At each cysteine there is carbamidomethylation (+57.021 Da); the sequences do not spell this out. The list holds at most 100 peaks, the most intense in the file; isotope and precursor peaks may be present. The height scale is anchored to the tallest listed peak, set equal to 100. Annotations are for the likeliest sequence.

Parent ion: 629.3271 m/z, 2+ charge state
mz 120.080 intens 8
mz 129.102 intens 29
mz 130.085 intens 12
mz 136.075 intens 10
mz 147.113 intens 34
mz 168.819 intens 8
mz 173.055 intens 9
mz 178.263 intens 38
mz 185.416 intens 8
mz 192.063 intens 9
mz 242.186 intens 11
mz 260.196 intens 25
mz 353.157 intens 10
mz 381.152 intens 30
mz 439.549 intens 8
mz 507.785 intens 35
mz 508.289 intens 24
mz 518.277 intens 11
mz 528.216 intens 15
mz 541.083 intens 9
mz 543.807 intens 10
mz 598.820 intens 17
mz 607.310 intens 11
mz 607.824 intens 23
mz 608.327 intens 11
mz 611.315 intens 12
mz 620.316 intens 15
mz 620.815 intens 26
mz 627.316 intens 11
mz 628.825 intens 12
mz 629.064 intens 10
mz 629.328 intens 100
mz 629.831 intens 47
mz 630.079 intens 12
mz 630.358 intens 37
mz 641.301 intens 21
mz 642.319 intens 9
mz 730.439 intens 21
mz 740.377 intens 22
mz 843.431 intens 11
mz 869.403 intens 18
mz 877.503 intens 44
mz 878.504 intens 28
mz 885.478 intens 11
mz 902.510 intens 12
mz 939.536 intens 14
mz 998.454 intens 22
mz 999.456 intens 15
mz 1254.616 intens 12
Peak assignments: [(120.080, "immonium F"), (129.102, "y1-H2O"), (130.085, "y1-NH3"), (147.113, "y1"), (173.055, "b1"), (242.186, "y2-H2O"), (260.196, "y2"), (353.157, "a3"), (381.152, "b3"), (507.785, "y8++"), (508.289, "y8++ 13C"), (518.277, "y4"), (528.216, "b4"), (620.316, "precursor-H2O++"), (620.815, "precursor-NH3++"), (629.328, "precursor++"), (629.831, "precursor++ 13C"), (641.301, "b5"), (730.439, "y6"), (740.377, "b6"), (869.403, "b7"), (877.503, "y7"), (878.504, "y7 13C"), (998.454, "b8"), (999.456, "b8 13C")]
Interpretation: (+43.01)-EAHFLVEELK, probability 90%
Modified residues: carbamylation on the N-terminus
Calculated mass: 1256.6401 Da
Share of listed intensity explained: 66%
Bonds covered: 9 of 9
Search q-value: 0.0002
Protein match: Cytochrome P450 2E1 (Cyp2e1, Q05421)
Protein's organism: Mus musculus
Stretches of unproven order: none

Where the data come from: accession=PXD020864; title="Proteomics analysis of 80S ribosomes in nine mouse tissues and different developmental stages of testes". The sample material stems from Mus musculus. Proteins were cut into peptides with trypsin. Data were collected with HCD fragmentation on Orbitrap Fusion Lumos.